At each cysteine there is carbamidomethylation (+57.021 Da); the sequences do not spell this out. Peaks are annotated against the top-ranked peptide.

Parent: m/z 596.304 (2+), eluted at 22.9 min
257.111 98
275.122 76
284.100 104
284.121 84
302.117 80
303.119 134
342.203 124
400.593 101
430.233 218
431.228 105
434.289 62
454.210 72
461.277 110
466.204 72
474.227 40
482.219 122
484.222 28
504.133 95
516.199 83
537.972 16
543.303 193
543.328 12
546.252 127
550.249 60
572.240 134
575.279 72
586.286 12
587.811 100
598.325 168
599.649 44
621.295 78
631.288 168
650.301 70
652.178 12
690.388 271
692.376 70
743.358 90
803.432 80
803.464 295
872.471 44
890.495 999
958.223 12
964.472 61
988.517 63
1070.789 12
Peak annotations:
* 430.233 = y4
* 543.328 = y5
* 690.388 = y6
* 803.464 = y7
* 890.495 = y8
* 302.117 = b2
* 284.100 = b2-H2O
* 484.222 = b4-H2O
* 631.288 = b5-H2O
* 461.277 = internal SLFI
Peptide: DWSLFIPADK - 90%
Molecular formula: C57H82N12O16
Explained intensity: 45%
Bonds covered: 5 of 9
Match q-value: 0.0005
Species: Saccharomyces cerevisiae
Precursor neutral mass: 1190.593 Da
Order taken from the database: D1-W2, P7-K10

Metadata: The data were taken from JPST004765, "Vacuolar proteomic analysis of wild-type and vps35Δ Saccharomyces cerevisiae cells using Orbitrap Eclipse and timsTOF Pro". Species sampled: Saccharomyces cerevisiae. Sample details: strain: BY4741; material: isolated vacuoles; genotype: wild type; time: stationary phase. Protease for the digest: trypsin.